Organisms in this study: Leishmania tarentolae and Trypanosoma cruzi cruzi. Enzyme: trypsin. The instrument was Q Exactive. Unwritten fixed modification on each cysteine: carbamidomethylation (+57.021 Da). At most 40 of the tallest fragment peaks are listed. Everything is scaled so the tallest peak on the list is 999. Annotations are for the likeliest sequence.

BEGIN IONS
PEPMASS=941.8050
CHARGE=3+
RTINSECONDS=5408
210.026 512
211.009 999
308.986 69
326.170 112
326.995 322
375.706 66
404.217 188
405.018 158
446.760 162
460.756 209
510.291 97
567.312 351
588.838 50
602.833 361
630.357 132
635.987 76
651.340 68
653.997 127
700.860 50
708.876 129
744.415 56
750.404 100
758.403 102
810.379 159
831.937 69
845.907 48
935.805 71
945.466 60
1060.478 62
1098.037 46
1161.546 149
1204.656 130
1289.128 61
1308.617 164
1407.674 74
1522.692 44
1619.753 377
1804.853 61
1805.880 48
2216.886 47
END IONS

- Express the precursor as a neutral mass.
  A neutral mass of 2822.393 Da follows from (m/z − 1.00728) × 3.

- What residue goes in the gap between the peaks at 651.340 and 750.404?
  gap=99.064; residue=valine (V); residue mass=99.068

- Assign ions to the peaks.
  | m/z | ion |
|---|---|
| 630.357 | y5 |
| 945.466 | y8 |
| 1060.478 | y9 |
| 1161.546 | y10 |
| 1308.617 | y11 |
| 1407.674 | y12 |
| 1522.692 | y13 |
| 1619.753 | y14 |
| 810.379 | y14^2+ |
| 845.907 | y15^2+ |
| 1804.853 | y16 |
| 651.340 | b6 |
| 326.170 | b6^2+ |
| 750.404 | b7 |
| 375.706 | b7^2+ |
| 404.217 | b8^2+ |
| 460.756 | b9^2+ |
| 510.291 | b10^2+ |
| 567.312 | b11^2+ |
| 1204.656 | b12 |
| 602.833 | b12^2+ |
| 708.876 | b14^2+ |
| 758.403 | b15^2+ |
| 831.937 | b16^2+ |
| 935.805 | parent-H2O^3+ |

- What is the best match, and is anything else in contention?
  RTAANHVGLVNAPDVFTDEADRPETK 0.99

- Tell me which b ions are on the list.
  b6, b7, b8, b9, b10, b11, b12, b14, b15 and b16.